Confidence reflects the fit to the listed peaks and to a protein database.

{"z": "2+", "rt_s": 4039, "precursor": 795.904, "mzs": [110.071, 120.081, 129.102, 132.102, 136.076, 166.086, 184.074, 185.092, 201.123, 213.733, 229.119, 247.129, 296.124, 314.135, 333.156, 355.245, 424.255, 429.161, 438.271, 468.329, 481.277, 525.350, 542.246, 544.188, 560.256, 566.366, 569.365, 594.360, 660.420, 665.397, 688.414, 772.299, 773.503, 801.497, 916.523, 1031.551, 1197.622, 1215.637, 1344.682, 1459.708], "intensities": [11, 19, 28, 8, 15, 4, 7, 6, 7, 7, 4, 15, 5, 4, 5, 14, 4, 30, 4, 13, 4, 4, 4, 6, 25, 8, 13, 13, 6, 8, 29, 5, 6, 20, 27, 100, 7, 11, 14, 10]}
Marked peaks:
1031.551: b_9
429.161: internal DPSE
688.414: b_6
916.523: b_8
560.256: y_5
801.497: b_7
247.129: y_2
136.076: imm(Y)
1344.682: b_12
355.245: b_3
468.329: b_4
1215.637: b_11
1459.708: b_13
132.102: y_1
1197.622: b_11-H2O
660.420: a_6
773.503: a_7
185.092: internal PS
296.124: internal PSE-H2O
772.299: y_7-H2O
314.135: internal PSE
525.350: b_5
229.119: y_2-H2O
542.246: y_5-H2O
Plausible peptides:
1. RVVLGYLDDPSEDI: 99%
PTMs: none
Formula: C70H111N17O25
Bond coverage: 10 of 13
Protein: Phospholipase D1 (PLD1, Q13393)
Protein positions: 961-974
Taxon: Homo sapiens

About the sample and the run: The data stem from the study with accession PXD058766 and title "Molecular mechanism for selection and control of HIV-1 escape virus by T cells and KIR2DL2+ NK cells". The study's record names Homo sapiens and Human immunodeficiency virus 1. Conditions of this sample: strain: CD4.221-C*12:02; material: B lymphoblastoid cells; treatment: HIV-1 NL4-3 PolV472A infection; genotype: virus Pol V472A mutant; time: 3 days post infection; extract: HLA class I peptides (W6/32 immunoprecipitation); fraction: even fraction pool. Protease: none. Spectra from Q Exactive HF.